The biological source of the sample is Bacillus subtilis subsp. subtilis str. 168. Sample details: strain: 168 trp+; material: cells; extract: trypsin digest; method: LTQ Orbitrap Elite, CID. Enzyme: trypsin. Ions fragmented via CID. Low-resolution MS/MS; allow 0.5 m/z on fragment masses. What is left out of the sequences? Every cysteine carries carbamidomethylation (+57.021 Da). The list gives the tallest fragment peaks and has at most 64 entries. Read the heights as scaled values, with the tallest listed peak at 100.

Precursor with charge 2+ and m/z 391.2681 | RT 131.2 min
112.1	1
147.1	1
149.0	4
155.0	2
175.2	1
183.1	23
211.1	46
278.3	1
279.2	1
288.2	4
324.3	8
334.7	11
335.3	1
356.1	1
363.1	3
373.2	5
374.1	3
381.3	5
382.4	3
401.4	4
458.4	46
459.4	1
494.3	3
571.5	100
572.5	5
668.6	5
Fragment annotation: no ion series assigned
Interpretation: unidentified
Measured neutral mass: 780.522 Da